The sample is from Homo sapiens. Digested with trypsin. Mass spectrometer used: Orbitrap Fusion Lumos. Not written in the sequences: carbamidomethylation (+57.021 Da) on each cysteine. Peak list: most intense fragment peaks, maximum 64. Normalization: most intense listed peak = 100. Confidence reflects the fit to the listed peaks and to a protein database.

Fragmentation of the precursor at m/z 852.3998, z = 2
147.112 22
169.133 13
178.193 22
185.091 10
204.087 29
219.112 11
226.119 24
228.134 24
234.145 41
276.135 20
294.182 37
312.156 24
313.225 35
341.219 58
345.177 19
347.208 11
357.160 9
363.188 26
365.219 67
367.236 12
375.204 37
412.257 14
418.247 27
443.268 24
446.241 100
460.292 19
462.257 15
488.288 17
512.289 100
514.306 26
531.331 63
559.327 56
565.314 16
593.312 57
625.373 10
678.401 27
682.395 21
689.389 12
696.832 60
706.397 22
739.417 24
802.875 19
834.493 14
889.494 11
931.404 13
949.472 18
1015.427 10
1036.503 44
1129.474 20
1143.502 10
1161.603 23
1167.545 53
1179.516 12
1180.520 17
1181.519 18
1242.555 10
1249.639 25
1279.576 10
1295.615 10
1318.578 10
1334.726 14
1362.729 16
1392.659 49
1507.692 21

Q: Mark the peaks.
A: 147.112 (y1); 234.145 (y2); 363.188 (y3); 462.257 (y4); 689.389 (y6); 949.472 (y8); 1036.503 (y9); 1167.545 (y10); 1295.615 (y11); 1392.659 (y12); 696.832 (y12^2); 1507.692 (y13); 802.875 (y14^2); 312.156 (b3); 1015.427 (b9); 1129.474 (b10); 1242.555 (b11); 345.177 (y3-18); 169.133 (a2); 357.160 (internal PQM)

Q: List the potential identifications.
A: {"VPDPQMSMENLVESK": "firm"}

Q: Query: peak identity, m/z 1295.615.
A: m/z 1295.615 is due to y11, that is, the last 11 residues (QMSMENLVESK), charge 1+.

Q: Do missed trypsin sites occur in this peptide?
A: No missed sites.